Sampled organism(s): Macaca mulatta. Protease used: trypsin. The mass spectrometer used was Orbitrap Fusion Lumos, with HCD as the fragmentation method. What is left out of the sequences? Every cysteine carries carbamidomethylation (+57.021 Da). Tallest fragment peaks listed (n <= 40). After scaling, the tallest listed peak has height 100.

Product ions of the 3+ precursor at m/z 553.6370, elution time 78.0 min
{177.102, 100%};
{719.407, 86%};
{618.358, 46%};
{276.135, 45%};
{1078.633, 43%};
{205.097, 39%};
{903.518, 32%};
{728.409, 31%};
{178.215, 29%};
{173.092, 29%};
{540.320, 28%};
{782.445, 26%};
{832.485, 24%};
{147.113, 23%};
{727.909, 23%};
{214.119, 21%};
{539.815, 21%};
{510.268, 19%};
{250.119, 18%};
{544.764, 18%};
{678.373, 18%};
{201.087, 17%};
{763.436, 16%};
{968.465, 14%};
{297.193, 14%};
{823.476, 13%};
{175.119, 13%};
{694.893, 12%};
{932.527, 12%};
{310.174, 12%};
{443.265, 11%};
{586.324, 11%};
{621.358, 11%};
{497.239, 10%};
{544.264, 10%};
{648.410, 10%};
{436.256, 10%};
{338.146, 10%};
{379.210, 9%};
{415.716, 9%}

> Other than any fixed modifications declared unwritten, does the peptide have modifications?
None to report.

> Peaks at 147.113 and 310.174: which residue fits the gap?
Here the gap is 163.061, a match for tyrosine (Y) with its residue mass of 163.063.

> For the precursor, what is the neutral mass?
Result 1657.889 Da; calc: (m/z − 1.00728) × 3.

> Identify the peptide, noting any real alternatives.
  GFVNYPAKPVLYYK (very strong, 99%)

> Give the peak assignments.
y1 = 147.11; y2 = 310.17; y4 = 586.32; y6 = 782.45; y9 = 1078.63; y9^2 = 539.82; y10^2 = 621.36; y11^2 = 678.37; y12^2 = 727.91; b2 = 205.10; a2 = 177.10; int. VN = 214.12; int. PAK = 297.19; y9^2 M+1 = 540.32; y12^2 M+1 = 728.41

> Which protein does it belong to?
Beta-2-glycoprotein 1 (APOH, F6UM69), residues 240 to 253 (other genes whose proteins hold it: 1).